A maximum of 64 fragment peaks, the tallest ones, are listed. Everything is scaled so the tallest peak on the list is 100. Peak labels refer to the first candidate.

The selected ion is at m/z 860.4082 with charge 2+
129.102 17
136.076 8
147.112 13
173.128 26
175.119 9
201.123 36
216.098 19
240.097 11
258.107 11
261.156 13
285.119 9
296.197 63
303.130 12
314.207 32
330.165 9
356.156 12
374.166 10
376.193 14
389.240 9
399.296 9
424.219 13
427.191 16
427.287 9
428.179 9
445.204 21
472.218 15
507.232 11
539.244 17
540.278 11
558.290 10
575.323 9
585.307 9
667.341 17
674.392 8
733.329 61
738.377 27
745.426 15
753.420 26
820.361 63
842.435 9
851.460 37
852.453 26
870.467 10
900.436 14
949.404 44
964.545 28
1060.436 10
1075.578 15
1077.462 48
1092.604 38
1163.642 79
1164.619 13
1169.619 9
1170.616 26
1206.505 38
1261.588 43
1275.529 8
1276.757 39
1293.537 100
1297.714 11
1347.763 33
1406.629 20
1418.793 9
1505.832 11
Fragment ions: y(1) +R (175.12); y(3) +SN (376.19); y(4) +M (507.23); y(6) +PE (733.33); y(7) +S (820.36); y(8) +E (949.40); y(9) +Q (1077.46); y(10) +E (1206.51); y(11) +S (1293.54); y(12) +L (1406.63); b(2) +LS (201.12); b(3) +L (314.21); b(4) +L (427.29); y(9)-17 (1060.44); y(11)-18 (1275.53); b(3)-18 (296.20); b(7)-18 (753.42); a(2) (173.13); a(4) (399.30); int. EQ-18 (240.10); int. EQ (258.11); int. LSE (330.17)
Sequence: LSLLSEQESPEMSNR - high
Modified residues: none
Formula: C70H118N20O28S
Mass error: -7.4 ppm
Matched intensity: 46%
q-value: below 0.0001
From protein: Transposase (KHY35_24245, A0A943DW47)
Location: 56-70
Organism: Bacteroides thetaiotaomicron
Observed mass: 1718.802 Da
Likely also present: TNSAALAQILAKDYNK (2+), giving y(1) (147.11); b(2) (216.10); y(2) (261.16); b(3) (303.13); b(4) (374.17); y(3) (424.22); b(5) (445.20); y(4) (539.24); b(6) (558.29); y(5) (667.34); y(6) (738.38); y(7) (851.46); b(9) (870.47); y(8) (964.55); y(9) (1092.60); y(10) (1163.64); b(13) (1297.71); y(12) (1347.76); y(13) (1418.79); y(14) (1505.83)

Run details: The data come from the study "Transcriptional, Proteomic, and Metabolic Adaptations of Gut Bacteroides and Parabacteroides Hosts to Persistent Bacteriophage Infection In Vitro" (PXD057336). Proteins were proteolysed with trypsin. Mass spectrometer Orbitrap Exploris 480, fragmentation HCD.